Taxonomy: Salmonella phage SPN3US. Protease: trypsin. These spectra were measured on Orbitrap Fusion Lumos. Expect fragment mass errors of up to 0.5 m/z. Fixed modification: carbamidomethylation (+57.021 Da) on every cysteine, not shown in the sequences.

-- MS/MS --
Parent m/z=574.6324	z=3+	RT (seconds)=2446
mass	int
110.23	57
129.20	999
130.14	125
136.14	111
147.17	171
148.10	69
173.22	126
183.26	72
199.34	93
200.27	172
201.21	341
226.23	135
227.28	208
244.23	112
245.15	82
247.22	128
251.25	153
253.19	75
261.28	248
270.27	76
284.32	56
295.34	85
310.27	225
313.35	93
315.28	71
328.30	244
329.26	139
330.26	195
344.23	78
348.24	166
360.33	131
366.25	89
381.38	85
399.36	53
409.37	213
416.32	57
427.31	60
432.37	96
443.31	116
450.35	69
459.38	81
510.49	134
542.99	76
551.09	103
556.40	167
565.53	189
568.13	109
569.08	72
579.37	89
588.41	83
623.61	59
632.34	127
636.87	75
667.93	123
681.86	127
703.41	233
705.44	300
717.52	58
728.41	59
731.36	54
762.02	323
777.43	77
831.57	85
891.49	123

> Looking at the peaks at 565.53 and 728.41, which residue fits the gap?
The step is 162.88; tyrosine (Y) has residue mass 163.06 and matches it.

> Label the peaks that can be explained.
y1 +K 147.17
y2 +N 261.28
y3 +V 360.33
y4 +V 459.38
y5 +E 588.41
y6 +D 703.41
y7 +K 831.57
y7^2 416.32
y9^2 +YY 579.37
y10^2 +D 636.87
y11^2 +H 705.44
y12^2 +L 762.02
b2 +AK 200.27
b3 +L 313.35
b4 +H 450.35
b5 +D 565.53
b6 +Y 728.41
b7 +Y 891.49
b8^2 +K 510.49
b9^2 +D 568.13
b10^2 +E 632.34
b11^2 +V 681.86
b12^2 +V 731.36
y1-18 129.20
y2-17 244.23
b2-17 183.26
b3-18 295.34
b4-18 432.37
imm H 110.23
imm Y 136.14

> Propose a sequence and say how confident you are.
* AKLHDYYKDEVVNK - 99%

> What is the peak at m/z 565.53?
The peak at m/z 565.53 comes from b5, that is, the first 5 residues (AKLHD), charge 1+.

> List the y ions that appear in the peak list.
y1, y2, y3, y4, y5, y6, y7, y9, y10, y11 and y12.

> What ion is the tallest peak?
The m/z 129.20 peak is y1-18, meaning the last residue (K), charge 1+ after loss of water.

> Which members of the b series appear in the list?
b2, b3, b4, b5, b6, b7, b8, b9, b10, b11 and b12.